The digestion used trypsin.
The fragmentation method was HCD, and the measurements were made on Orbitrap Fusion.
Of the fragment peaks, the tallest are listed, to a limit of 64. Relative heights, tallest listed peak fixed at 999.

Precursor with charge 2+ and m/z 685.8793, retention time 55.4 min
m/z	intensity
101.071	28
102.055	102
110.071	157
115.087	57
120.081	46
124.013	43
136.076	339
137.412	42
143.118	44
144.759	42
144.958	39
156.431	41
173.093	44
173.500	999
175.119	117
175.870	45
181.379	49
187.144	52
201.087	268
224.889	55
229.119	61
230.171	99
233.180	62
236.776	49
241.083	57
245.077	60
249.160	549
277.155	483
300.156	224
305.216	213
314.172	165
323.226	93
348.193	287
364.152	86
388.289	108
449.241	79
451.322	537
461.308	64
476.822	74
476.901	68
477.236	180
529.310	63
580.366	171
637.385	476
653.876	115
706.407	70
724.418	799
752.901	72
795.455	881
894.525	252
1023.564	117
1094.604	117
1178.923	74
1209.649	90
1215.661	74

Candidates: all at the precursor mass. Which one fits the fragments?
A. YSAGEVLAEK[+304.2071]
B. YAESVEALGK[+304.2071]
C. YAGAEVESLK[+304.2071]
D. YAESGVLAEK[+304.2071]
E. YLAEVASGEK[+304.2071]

Best fit: E

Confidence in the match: 99%
Labelled peaks:
  102.055 E immonium
  136.076 Y immonium
  173.093 int AE-CO
  201.087 int AE
  229.119 int EV
  249.160 a2
  277.155 b2
  300.156 int AEV
  305.216 tag ion
  314.172 int LAE
  348.193 b3
  449.241 a4
  451.322 y1
  477.236 b4
  580.366 y2
  637.385 y3
  706.407 y4-H2O
  724.418 y4
  795.455 y5
  894.525 y6
  1023.564 y7
  1094.604 y8